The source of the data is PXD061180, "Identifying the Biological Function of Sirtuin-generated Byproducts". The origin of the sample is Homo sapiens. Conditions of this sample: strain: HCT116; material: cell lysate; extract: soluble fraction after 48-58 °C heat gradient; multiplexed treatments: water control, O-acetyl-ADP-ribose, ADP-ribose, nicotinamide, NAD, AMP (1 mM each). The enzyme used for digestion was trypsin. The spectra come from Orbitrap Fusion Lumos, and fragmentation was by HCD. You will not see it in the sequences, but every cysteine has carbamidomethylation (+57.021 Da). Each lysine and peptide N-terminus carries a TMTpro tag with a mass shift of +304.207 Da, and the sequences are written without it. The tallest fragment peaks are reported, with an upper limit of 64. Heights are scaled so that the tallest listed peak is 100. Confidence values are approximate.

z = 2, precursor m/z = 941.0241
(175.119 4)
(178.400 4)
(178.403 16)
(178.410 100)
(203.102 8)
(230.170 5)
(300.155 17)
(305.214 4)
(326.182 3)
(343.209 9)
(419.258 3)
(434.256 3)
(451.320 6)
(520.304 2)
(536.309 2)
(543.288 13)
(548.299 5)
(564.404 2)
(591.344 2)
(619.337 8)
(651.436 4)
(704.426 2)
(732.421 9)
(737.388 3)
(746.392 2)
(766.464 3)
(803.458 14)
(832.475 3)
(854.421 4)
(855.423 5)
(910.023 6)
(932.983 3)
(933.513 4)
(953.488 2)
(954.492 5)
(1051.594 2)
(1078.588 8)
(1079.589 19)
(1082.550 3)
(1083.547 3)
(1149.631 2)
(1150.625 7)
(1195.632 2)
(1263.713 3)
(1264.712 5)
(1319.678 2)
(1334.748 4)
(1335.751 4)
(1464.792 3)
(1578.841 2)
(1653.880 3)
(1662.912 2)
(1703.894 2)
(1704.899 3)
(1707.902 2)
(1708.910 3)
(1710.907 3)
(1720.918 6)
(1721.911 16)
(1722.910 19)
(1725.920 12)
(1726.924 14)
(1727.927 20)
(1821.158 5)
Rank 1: NEALAPPLLDAEPAR [near certain]
Molecular formula: C77[13C]7H138N20[15N]2O26
Explained intensity: 19%
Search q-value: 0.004
Source protein: Alpha-1,6-mannosyl-glycoprotein 2-beta-N-acetylglucosaminyltransferase (MGAT2, Q10469)
Neutral mass: 1880.034 Da
Fragment matches:
(175.119 4) (y1)
(178.400 4) (n/a)
(178.403 16) (n/a)
(178.410 100) (n/a)
(203.102 8) (n/a)
(230.170 5) (n/a)
(300.155 17) (n/a)
(305.214 4) (intact tag)
(326.182 3) (y3-NH3)
(343.209 9) (y3)
(419.258 3) (b1)
(434.256 3) (n/a)
(451.320 6) (n/a)
(520.304 2) (a2)
(536.309 2) (n/a)
(543.288 13) (y5)
(548.299 5) (b2)
(564.404 2) (n/a)
(591.344 2) (a3)
(619.337 8) (b3)
(651.436 4) (n/a)
(704.426 2) (a4)
(732.421 9) (b4)
(737.388 3) (n/a)
(746.392 2) (n/a)
(766.464 3) (n/a)
(803.458 14) (b5)
(832.475 3) (n/a)
(854.421 4) (n/a)
(855.423 5) (n/a)
(910.023 6) (n/a)
(932.983 3) (n/a)
(933.513 4) (n/a)
(953.488 2) (n/a)
(954.492 5) (n/a)
(1051.594 2) (n/a)
(1078.588 8) (y10)
(1079.589 19) (n/a)
(1082.550 3) (n/a)
(1083.547 3) (n/a)
(1149.631 2) (y11)
(1150.625 7) (n/a)
(1195.632 2) (n/a)
(1263.713 3) (n/a)
(1264.712 5) (n/a)
(1319.678 2) (n/a)
(1334.748 4) (n/a)
(1335.751 4) (n/a)
(1464.792 3) (n/a)
(1578.841 2) (n/a)
(1653.880 3) (n/a)
(1662.912 2) (n/a)
(1703.894 2) (n/a)
(1704.899 3) (n/a)
(1707.902 2) (n/a)
(1708.910 3) (n/a)
(1710.907 3) (n/a)
(1720.918 6) (n/a)
(1721.911 16) (n/a)
(1722.910 19) (n/a)
(1725.920 12) (n/a)
(1726.924 14) (n/a)
(1727.927 20) (n/a)
(1821.158 5) (n/a)